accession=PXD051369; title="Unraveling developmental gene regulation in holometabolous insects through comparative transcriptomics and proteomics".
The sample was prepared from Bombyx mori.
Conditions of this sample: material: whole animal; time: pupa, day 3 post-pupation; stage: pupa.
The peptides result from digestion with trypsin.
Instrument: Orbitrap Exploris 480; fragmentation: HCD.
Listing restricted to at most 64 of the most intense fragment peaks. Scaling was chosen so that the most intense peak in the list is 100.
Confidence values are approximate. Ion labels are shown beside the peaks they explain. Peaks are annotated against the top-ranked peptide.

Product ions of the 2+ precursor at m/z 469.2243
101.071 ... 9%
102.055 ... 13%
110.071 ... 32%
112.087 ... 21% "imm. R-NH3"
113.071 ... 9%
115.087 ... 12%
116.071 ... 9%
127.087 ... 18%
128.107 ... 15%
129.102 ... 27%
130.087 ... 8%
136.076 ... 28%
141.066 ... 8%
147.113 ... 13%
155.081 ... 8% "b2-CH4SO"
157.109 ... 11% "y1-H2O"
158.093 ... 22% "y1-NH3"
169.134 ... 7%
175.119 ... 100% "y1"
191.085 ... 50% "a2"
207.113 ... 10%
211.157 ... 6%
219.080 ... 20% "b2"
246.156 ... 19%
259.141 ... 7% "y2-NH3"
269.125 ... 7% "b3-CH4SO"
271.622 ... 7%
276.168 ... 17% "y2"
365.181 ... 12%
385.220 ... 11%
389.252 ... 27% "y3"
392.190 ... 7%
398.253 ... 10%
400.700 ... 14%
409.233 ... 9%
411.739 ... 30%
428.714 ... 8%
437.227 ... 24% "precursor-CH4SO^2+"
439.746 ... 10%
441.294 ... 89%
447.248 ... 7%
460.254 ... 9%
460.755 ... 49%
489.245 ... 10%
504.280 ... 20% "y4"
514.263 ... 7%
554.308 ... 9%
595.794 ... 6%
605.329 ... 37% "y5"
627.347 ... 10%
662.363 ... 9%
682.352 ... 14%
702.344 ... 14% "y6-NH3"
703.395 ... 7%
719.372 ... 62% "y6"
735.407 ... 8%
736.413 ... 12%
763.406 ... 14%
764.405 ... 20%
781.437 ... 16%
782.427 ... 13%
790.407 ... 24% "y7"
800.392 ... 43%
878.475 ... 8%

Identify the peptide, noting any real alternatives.
M[+15.9949]ANTDLTR, probability 99%
Probable second peptide in the scan: RLDELHR [z=2] - 385.220: b3, 514.263: b4, 554.308: y4, 627.347: b5, 764.405: b6